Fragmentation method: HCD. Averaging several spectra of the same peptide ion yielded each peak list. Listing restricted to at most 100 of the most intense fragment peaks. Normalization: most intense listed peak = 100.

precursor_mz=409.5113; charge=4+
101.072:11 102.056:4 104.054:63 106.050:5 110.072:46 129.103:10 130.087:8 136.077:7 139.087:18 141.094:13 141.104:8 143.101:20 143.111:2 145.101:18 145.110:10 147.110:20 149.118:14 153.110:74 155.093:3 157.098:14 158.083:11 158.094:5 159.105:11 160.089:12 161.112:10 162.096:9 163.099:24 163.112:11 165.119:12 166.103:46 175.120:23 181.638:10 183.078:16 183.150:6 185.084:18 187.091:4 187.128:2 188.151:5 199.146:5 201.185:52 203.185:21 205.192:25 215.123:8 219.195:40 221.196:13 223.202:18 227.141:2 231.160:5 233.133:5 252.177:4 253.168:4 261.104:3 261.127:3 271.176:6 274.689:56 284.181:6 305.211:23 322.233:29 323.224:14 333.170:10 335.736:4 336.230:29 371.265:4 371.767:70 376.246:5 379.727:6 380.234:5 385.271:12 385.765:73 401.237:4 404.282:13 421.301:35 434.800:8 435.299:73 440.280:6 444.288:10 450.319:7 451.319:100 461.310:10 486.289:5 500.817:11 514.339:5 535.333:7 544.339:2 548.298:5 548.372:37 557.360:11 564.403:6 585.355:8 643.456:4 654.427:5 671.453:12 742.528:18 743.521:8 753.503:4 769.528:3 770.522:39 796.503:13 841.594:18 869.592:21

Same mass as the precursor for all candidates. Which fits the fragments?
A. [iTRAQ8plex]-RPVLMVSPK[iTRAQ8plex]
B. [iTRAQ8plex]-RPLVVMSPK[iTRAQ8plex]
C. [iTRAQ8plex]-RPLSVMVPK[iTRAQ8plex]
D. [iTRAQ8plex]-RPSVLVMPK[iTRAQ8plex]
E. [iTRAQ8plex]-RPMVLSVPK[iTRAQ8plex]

(B)

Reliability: very high
Fragment matches: imm(M) at 104.054, b1 2+ at 231.160, b2-NH3 2+ at 271.176, y2 2+ at 274.689, whole tag at 305.211, b3 2+ at 336.230, b4 2+ at 385.765, b5 2+ at 435.299, y1 at 451.319, b1 at 461.310, b6 2+ at 500.817, b7-H2O 2+ at 535.333, b7 2+ at 544.339, y2 at 548.372, a3 at 643.456, b3-NH3 at 654.427, b3 at 671.453, a4 at 742.528, a4 M+1 at 743.521, b4-NH3 at 753.503, b4 at 770.522, a5 at 841.594, b5 at 869.592